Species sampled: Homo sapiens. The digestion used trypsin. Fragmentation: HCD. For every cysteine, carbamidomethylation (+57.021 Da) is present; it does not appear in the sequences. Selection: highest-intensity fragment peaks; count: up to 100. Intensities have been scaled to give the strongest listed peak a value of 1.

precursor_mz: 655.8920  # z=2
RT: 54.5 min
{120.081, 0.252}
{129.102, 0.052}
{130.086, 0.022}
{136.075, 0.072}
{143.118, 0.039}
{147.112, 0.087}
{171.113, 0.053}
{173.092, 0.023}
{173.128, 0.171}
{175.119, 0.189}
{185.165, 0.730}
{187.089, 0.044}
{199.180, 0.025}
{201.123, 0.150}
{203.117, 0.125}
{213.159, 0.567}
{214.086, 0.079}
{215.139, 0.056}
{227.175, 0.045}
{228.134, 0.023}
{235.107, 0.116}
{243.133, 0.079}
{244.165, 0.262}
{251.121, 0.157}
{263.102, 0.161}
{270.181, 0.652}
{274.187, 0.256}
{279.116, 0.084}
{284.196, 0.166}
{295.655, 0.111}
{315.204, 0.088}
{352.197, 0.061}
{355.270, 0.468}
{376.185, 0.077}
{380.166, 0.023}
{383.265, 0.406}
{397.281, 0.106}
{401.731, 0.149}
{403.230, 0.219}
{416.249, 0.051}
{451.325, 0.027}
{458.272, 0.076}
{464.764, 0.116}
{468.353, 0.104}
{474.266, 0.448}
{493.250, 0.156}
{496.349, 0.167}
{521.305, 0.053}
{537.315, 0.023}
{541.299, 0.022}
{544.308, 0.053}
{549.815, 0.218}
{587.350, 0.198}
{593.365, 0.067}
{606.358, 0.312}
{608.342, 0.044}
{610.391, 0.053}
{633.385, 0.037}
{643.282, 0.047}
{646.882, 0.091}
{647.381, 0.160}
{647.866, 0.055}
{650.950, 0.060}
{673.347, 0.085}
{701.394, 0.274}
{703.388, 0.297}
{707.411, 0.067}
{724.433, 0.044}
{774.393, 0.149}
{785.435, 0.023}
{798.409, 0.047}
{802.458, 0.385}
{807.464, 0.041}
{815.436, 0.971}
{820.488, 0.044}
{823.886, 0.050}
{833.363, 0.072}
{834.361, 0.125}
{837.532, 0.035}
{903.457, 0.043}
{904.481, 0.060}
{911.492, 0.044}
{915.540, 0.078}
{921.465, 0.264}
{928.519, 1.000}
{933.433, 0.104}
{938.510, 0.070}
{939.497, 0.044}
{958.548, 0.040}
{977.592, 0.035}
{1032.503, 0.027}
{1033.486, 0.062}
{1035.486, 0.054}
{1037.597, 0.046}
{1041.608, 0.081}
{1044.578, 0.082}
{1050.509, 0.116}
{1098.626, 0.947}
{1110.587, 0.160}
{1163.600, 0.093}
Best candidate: VLGLLNNIAEVR
How sure: 0.99
Modified residues: none; Calculated monoisotopic mass: 1309.7718 Da; Source protein: Protein zyg-11 homolog A (ZYG11A, Q6WRX3); Residues: 579-590; Order taken from the database: none
Labelled peaks: 928.519 (y8); 815.436 (y7); 1098.626 (y10); 185.165 (a2); 270.181 (b3); 213.159 (b2); 355.270 (a4); 474.266 (y4); 383.265 (b4); 606.358 (y11++); 701.394 (y6); 274.187 (y2); 403.230 (y3); 549.815 (y10++); 587.350 (y5); 175.119 (y1); 496.349 (b5); 284.196 (internal LGL); 647.381 (p-NH3++); 464.764 (y8++); 397.281 (internal LGLL); 468.353 (a5); 646.882 (p-H2O++); 1041.608 (y9); 707.411 (b7-NH3); 593.365 (b6-NH3); 521.305 (y9++); 171.113 (internal LG); 610.391 (b6); 798.409 (y7-NH3); 1037.597 (b10); 227.175 (internal LL); 820.488 (b8-NH3); 724.433 (b7); 911.492 (y8-NH3); 143.118 (internal LG-CO); 199.180 (internal LL-CO); 228.134 (internal LN); 541.299 (y10-NH3++)